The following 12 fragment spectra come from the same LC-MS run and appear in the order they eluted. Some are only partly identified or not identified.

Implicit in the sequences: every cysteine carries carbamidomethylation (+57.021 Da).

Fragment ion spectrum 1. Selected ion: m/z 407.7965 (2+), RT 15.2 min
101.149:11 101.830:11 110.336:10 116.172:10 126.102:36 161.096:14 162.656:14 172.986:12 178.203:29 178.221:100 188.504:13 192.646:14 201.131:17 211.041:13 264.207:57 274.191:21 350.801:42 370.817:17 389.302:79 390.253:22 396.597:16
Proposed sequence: unknown
Observed mass: 813.578 Da

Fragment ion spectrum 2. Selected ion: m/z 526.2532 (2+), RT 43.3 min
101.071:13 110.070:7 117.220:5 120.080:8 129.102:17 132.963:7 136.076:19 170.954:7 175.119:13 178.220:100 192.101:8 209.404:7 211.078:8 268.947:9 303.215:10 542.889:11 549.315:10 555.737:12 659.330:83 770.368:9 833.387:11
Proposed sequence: none found
Observed mass: 1050.492 Da

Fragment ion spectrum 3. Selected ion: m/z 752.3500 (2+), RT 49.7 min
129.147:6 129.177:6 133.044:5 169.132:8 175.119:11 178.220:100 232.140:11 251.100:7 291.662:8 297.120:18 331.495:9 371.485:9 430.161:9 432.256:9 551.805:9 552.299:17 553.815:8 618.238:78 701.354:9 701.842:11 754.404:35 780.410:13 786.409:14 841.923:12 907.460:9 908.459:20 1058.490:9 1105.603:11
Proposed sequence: unassigned
Observed mass: 1502.685 Da

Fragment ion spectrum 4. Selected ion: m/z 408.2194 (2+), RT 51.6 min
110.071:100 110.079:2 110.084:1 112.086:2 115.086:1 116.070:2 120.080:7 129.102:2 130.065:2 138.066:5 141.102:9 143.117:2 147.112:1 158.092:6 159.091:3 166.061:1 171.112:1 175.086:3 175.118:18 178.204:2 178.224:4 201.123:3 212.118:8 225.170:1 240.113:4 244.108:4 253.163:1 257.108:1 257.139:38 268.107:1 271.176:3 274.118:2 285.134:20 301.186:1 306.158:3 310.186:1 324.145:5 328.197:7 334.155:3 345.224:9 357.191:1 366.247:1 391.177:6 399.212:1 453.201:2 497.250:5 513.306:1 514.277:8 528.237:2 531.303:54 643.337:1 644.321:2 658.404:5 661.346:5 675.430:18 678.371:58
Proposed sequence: no reliable match
Observed mass: 814.424 Da

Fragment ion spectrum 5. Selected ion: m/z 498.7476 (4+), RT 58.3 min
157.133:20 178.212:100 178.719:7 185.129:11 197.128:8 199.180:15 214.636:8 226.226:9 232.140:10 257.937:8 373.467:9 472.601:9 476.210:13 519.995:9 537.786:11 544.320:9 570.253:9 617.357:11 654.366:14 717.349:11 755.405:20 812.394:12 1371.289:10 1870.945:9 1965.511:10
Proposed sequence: AIK[GG]EMGFTNMTEIQHK
ID confidence: low, 60%
Other possibilities: nothing close
Observed mass: 1990.961 Da
Marked peaks: 157.133 (a2), 185.129 (b2), 654.366 (y5), 755.405 (y6)

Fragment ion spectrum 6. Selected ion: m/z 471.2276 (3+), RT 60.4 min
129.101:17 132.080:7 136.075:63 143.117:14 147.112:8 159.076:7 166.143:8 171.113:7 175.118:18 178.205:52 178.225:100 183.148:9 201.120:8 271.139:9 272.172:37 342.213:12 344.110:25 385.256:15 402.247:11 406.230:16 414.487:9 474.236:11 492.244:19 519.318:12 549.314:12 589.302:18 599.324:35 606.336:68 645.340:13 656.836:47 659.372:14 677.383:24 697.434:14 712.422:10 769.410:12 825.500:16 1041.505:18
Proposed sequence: no reliable match
Observed mass: 1410.661 Da

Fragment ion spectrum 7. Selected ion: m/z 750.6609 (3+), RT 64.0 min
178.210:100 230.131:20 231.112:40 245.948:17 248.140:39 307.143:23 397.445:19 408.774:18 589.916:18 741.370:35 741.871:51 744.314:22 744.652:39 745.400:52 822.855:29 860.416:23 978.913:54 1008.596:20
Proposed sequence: unknown
Observed mass: 2248.961 Da

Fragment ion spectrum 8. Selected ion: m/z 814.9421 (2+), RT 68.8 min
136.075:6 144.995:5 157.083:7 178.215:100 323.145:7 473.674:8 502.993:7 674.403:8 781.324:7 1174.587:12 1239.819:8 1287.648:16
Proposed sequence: K[GG]VLGDLIFNQPDR
ID confidence: low, 60%
Other possibilities: nothing close
Observed mass: 1627.870 Da
Marked peaks: 1174.587 (y10), 1287.648 (y11)

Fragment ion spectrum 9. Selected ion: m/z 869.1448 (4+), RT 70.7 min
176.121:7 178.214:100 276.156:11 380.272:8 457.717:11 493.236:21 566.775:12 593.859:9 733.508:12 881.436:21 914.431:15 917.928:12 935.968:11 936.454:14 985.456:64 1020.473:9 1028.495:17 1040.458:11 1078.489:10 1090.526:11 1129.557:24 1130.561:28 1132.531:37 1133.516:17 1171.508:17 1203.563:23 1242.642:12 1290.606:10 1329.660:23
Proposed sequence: none found
Observed mass: 3472.550 Da

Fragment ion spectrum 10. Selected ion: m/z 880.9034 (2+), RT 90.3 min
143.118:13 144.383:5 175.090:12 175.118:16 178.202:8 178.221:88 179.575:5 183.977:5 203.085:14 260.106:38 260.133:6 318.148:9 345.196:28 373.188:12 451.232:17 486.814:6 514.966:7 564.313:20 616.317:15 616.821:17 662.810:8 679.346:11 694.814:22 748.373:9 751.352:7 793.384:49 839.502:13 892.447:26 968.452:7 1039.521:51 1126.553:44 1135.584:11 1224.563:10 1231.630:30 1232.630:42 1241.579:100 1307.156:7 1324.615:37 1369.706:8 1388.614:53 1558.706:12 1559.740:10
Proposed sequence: no confident match
Observed mass: 1759.792 Da

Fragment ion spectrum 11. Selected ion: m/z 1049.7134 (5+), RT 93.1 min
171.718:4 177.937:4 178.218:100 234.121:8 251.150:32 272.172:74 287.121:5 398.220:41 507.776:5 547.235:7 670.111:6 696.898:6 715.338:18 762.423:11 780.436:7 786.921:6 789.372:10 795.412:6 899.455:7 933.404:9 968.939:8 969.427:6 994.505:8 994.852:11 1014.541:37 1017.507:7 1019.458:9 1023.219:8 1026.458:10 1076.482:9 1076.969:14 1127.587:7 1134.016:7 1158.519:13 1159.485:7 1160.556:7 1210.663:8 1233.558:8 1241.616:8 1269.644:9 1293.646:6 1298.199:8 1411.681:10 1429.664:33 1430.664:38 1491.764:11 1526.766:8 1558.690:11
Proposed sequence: none found
Observed mass: 5243.531 Da

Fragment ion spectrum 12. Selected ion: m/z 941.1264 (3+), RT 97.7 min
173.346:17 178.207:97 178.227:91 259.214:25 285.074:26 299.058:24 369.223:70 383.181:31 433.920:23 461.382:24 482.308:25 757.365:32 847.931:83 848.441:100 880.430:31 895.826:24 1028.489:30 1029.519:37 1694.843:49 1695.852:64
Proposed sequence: no reliable match
Observed mass: 2820.357 Da

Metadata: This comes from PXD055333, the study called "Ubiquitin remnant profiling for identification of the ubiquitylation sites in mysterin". Taxonomy: Homo sapiens. Experimental condition: strain: HEK293T; material: cells; genotype: mysterin ATPase mutant (K2426A/K2775A) overexpression; extract: K-ε-GG ubiquitin remnant peptide enrichment. Enzyme used for proteolysis: trypsin. Setup: Orbitrap Fusion Lumos, HCD.